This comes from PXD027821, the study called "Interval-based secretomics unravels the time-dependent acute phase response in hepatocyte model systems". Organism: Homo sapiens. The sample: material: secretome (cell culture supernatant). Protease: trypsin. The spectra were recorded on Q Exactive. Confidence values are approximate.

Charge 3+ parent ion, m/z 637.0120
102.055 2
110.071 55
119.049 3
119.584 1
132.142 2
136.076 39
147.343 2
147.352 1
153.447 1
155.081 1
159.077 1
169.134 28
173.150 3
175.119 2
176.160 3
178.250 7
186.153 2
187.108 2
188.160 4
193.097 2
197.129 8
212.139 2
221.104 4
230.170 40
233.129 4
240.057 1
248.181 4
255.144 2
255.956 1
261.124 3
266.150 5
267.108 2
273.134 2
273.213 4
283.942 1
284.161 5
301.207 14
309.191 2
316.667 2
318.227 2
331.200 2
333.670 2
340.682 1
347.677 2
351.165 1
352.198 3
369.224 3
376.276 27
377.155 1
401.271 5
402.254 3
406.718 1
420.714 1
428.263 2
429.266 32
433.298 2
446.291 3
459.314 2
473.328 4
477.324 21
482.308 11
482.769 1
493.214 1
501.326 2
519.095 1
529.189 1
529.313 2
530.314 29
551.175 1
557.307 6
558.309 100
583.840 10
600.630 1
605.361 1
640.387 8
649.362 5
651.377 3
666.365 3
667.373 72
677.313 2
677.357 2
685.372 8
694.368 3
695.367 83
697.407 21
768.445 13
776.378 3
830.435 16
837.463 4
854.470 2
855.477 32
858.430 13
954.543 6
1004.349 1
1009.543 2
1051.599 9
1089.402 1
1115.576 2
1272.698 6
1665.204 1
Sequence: (+229.16)-AQEHYPVSAGYTK(+229.16) [very strong, 99%]
Mods: a TMT 6/10/11-plex tag on the N-terminus and a TMT 6/10/11-plex tag on K13
Elemental formula: C81[13C]8H135N19[15N]2O25
Calculated mass: 1908.0147 Da
Precursor mass error: -0.3 ppm
Matched intensity: 81%
From protein: Lipoprotein lipase (LPL, P06858)
Organism: Homo sapiens
Observed mass: 1908.014 Da
Stretches of unproven order: none
Peak identities:
102.06  immonium E
110.07  immonium H
136.08  immonium Y
159.08  int(SA)
169.13  int(PV-CO)
187.11  int(VS)
197.13  int(PV)
230.17  whole tag
233.13  int(YP-CO)
261.12  int(YP)
266.15  int(PVS-H2O)
267.11  int(EH)
273.21  a1
284.16  int(PVS)
301.21  b1
376.28  y1
401.27  a2
420.71  b5-H2O 2+
429.27  b2
459.31  y2-H2O
477.32  y2
530.31  a3
558.31  b3
640.39  y3
667.37  a4
677.36  b4-H2O
695.37  b4
697.41  y4
768.45  y5
830.44  a5
837.46  y6-H2O
855.48  y6
858.43  b5
954.54  y7
1051.60  y8